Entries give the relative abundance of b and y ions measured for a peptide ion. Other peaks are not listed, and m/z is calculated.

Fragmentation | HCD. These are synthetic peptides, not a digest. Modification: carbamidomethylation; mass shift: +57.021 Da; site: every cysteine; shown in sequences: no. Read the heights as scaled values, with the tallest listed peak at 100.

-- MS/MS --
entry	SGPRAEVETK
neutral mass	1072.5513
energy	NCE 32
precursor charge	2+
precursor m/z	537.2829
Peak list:
145.0608: 1 "b2"
147.1128: 38 "y1"
248.1605: 78 "y2"
299.6508: 2 "b6^2"
349.1850: 2 "b7^2"
377.2031: 4 "y3"
398.2146: 3 "b4"
413.7063: 6 "b8^2"
464.2302: 3 "b9^2"
465.2562: 2 "y8^2"
469.2518: 1 "b5"
476.2715: 5 "y4"
493.7669: 2 "y9^2"
598.2944: 23 "b6"
605.3141: 1 "y5"
676.3512: 2 "y6"
697.3628: 24 "b7"
826.4053: 100 "b8"
927.4531: 23 "b9"

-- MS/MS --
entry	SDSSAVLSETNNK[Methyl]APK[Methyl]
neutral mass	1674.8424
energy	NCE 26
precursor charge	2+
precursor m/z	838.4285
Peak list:
258.1812: 37 "y2"
329.2183: 17 "y3"
448.1674: 26 "b5"
547.2358: 24 "b6"
565.3142: 10 "y10^2"
614.8484: 19 "y11^2"
650.3670: 7 "y12^2"
660.3199: 21 "b7"
693.8830: 6 "y13^2"
737.3990: 100 "y14^2"
800.4625: 25 "y7"
929.5051: 25 "y8"
1016.5371: 82 "y9"
1129.6212: 84 "y10"
1228.6896: 23 "y11"
1418.6758: 33 "b14"

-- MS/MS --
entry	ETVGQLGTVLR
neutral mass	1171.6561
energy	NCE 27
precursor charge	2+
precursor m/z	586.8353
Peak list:
175.1190: 7 "y1"
231.0975: 17 "b2"
288.2030: 9 "y2"
330.1660: 3 "b3"
387.1874: 3 "b4"
387.2714: 8 "y3"
393.7452: 3 "y7^2"
422.2560: 1 "y8^2"
471.7902: 9 "y9^2"
488.3191: 10 "y4"
515.2460: 4 "b5"
522.3140: 2 "y10^2"
545.3406: 100 "y5"
628.3301: 3 "b6"
658.4246: 74 "y6"
786.4832: 20 "y7"
843.5047: 93 "y8"
942.5731: 30 "y9"

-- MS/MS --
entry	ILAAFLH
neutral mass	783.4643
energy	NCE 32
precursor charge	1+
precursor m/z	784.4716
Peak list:
156.0768: 100 "y1"
227.1754: 18 "b2"
269.1608: 60 "y2"
298.2125: 38 "b3"
369.2496: 41 "b4"
416.2292: 27 "y3"
487.2664: 16 "y4"
516.3181: 43 "b5"
558.3035: 19 "y5"
629.4021: 7 "b6"

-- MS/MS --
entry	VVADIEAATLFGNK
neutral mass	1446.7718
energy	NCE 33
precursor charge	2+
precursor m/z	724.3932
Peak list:
147.1128: 4 "y1"
199.1441: 100 "b2"
261.1557: 8 "y2"
270.1812: 14 "b3"
318.1772: 24 "y3"
385.2082: 39 "b4"
465.2456: 37 "y4"
498.2922: 4 "b5"
578.3297: 15 "y5"
625.3248: 1 "y12^2"
627.3348: 2 "b6"
679.3774: 19 "y6"
698.3719: 1 "b7"
750.4145: 20 "y7"
821.4516: 29 "y8"
950.4942: 37 "y9"
1063.5782: 13 "y10"
1178.6052: 14 "y11"
1249.6423: 37 "y12"
1348.7107: 2 "y13"

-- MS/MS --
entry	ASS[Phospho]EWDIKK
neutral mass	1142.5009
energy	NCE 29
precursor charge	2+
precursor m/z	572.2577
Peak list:
147.1128: 78 "y1"
159.0764: 37 "b2"
275.2078: 56 "y2"
326.0748: 10 "b3"
388.2918: 54 "y3"
503.3188: 48 "y4"
689.3981: 85 "y5"
756.2236: 15 "b6"
818.4407: 100 "y6"
985.4390: 26 "y7"

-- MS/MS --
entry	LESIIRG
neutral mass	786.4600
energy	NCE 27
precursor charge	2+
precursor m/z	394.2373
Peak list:
232.1404: 2 "y2"
243.1339: 17 "b2"
330.1660: 2 "b3"
345.2245: 7 "y3"
458.3085: 6 "y4"
545.3406: 100 "y5"
674.3832: 37 "y6"

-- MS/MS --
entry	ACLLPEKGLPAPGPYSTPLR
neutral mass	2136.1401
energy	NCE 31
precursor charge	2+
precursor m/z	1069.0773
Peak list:
175.1190: 4 "y1"
232.0750: 33 "b2"
345.1591: 75 "b3"
385.2558: 6 "y3"
458.2432: 10 "b4"
727.4117: 10 "y14^2"
840.4594: 60 "y16^2"
869.4550: 10 "b8"
897.0015: 12 "y17^2"
953.5435: 2 "y18^2"
982.5390: 27 "b9"
987.5258: 31 "y9"
1033.5588: 2 "y19^2"
1058.5629: 4 "y10"
1150.6289: 4 "b11"
1155.6157: 100 "y11"
1268.6997: 8 "y12"
1325.7212: 40 "y13"
1453.8162: 6 "y14"
1679.9115: 33 "y16"

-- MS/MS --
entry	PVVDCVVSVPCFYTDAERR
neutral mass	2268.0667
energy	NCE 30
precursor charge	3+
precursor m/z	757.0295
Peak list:
166.1137: 5 "y2^2"
175.1190: 7 "y1"
197.1284: 53 "b2"
266.1535: 4 "y4^2"
296.1969: 14 "b3"
331.2201: 5 "y2"
411.2238: 13 "b4"
531.2997: 10 "y4"
571.2545: 6 "b5"
657.7984: 24 "y10^2"
670.3229: 5 "b6"
707.3326: 8 "y11^2"
750.8486: 34 "y12^2"
769.3913: 3 "b7"
800.3828: 58 "y13^2"
849.9171: 29 "y14^2"
910.4377: 2 "y7"
929.9324: 50 "y15^2"
987.4459: 84 "y16^2"
1036.9801: 100 "y17^2"
1086.5143: 15 "y18^2"
1314.5896: 7 "y10"

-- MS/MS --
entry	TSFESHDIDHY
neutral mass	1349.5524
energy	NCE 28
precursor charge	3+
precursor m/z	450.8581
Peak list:
182.0812: 13 "y1"
189.0870: 35 "b2"
319.1401: 19 "y2"
400.1721: 17 "y6^2"
434.1670: 8 "y3"
443.6881: 48 "y7^2"
508.2094: 34 "y8^2"
547.2511: 8 "y4"
581.7437: 100 "y9^2"
625.2596: 72 "y10^2"
662.2780: 17 "y5"
799.3369: 8 "y6"
886.3690: 18 "y7"
1015.4116: 7 "y8"
1032.4269: 1 "b9"

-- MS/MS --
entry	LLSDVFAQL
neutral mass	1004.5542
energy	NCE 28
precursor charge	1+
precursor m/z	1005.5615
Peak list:
227.1754: 28 "b2"
260.1605: 52 "y2"
314.2074: 11 "b3"
331.1976: 20 "y3"
429.2344: 86 "b4"
478.2660: 46 "y4"
528.3028: 100 "b5"
577.3344: 10 "y5"
675.3712: 68 "b6"
692.3614: 2 "y6"
746.4083: 72 "b7"
779.3934: 4 "y7"
874.4669: 44 "b8"
892.4775: 2 "y8"